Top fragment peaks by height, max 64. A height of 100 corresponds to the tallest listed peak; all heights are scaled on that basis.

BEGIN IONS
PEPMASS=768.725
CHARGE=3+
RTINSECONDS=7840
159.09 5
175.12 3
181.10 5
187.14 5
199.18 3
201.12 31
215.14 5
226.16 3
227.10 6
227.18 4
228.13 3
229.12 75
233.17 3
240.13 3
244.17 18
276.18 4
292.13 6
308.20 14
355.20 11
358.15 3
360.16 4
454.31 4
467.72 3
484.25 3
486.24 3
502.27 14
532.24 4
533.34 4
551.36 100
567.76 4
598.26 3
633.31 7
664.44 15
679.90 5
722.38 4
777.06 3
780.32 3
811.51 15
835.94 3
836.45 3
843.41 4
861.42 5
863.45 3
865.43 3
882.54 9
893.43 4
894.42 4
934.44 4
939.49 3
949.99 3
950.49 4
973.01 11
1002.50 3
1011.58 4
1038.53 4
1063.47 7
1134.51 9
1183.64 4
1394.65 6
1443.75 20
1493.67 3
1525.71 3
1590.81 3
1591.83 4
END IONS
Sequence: VEMPEKFPYGDEAFIPPLPK
Probability correct: 0.99
Modifications: none | Formula: C110H162N22O30S | Share of listed intensity explained: 72% | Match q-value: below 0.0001 | Precursor neutral mass: 2303.153 Da | Residues the ladder does not order: V1-E2, P4-K6, P8-Y9, G10-E12, P17-L18, P19-K20
Fragment annotation: 244.17 [y2], 454.31 [y4], 551.36 [y5], 276.18 [y5 2+], 664.44 [y6], 811.51 [y7], 882.54 [y8], 1183.64 [y11], 1443.75 [y13], 722.38 [y13 2+], 1590.81 [y14], 973.01 [y17 2+], 1038.53 [y18 2+], 229.12 [b2], 360.16 [b3], 861.42 [b7], 1493.67 [b13], 226.16 [y2-H2O], 843.41 [b7-H2O], 201.12 [a2], 227.10 [internal-PE], 308.20 [internal-IPP], 355.20 [internal-PEK], 358.15 [internal-EMP], 486.24 [internal-MPEK], 502.27 [internal-PEKF]

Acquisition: The sample under study is from Aquifex aeolicus. Sample details: strain: VF5; material: cells; medium: SME mineral medium with H2/CO2 and thiosulfate; time: late exponential phase; extract: soluble fraction. Proteins were subjected to digestion with trypsin. How were the spectra acquired? On Q Exactive, using HCD.